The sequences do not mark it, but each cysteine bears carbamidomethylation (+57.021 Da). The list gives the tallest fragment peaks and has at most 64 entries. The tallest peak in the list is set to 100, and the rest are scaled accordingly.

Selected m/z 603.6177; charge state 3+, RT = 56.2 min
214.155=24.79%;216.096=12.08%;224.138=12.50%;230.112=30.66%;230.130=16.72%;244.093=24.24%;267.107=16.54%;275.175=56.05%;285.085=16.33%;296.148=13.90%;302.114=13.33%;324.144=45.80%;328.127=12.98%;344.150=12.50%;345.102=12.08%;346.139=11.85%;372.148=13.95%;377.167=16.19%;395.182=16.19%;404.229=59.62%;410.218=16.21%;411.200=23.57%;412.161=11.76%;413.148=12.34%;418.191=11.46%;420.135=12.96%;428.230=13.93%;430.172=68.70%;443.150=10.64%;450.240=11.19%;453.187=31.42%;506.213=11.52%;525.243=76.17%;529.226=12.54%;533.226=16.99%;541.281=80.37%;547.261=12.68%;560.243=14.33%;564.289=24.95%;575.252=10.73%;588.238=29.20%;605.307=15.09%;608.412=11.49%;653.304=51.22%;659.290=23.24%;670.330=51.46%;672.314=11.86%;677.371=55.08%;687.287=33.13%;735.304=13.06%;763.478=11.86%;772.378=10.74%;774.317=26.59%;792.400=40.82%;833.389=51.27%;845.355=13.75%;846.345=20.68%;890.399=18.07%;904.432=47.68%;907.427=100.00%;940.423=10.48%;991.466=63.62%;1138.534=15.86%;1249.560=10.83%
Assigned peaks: 214.16: a2; 224.14: b2-H2O; 395.18: internal-HWA; 404.23: y3; 410.22: b3-H2O; 411.20: b3-NH3; 428.23: b3; 430.17: internal-WDQ; 453.19: internal-EHW; 525.24: b4-H2O; 653.30: b5-H2O; 670.33: y5; 833.39: y6; 904.43: y7; 991.47: y8; 1138.53: y9; 1249.56: y10-NH3
Likeliest peptide: QLWDQFSAYEHWAK
Certainty: near certain, 99%
Formula: C86H113N21O23
Precursor mass error: -0.3 ppm
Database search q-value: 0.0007
Source protein: L-galactono-1,4-lactone dehydrogenase, mitochondrial (GLDH, Q9SU56)
Position in protein: 543-556
Residues the ladder does not order: Q1-W3, D4-Q5, E10-H11, W12-K14

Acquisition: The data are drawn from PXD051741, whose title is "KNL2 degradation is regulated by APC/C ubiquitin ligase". Sample organism: Arabidopsis thaliana. Protein digestion was performed with trypsin. Tandem mass spectra were obtained on maXis.